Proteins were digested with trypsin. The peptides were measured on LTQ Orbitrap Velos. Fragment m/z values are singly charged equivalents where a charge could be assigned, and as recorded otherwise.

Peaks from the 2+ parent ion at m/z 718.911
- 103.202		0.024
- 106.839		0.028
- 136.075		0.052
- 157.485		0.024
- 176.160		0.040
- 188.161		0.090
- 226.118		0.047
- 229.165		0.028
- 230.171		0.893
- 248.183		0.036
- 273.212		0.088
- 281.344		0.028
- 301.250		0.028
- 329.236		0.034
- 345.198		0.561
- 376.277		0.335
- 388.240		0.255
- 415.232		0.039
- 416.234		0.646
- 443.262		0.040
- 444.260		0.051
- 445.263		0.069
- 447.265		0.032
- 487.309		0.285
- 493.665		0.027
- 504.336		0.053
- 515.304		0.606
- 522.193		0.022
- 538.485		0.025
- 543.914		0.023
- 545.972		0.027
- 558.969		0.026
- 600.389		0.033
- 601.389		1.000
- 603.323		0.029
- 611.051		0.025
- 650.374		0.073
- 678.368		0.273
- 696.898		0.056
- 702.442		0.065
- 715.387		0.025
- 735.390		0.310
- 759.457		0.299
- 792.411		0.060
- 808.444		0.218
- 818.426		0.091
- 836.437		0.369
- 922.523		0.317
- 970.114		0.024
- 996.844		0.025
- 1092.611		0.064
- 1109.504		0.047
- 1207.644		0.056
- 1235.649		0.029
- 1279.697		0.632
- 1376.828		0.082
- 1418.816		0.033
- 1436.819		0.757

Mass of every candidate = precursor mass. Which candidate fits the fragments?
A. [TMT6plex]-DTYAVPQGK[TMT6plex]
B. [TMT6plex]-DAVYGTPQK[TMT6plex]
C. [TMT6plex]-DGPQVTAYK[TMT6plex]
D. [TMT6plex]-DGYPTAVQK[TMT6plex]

Option: B; peptide: [TMT6plex]-DAVYGTPQK[TMT6plex].

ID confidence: 99%
Assignments:
136.075  immonium Y
226.118  internal PQ
230.171  intact tag
345.198  b1
376.277  y1
388.240  a2
416.234  b2
487.309  a3
504.336  y2
515.304  b3
601.389  y3
650.374  a4
678.368  b4
702.442  y4
735.390  b5
759.457  y5
808.444  a6
818.426  b6-H2O
836.437  b6
922.523  y6
1436.819  precursor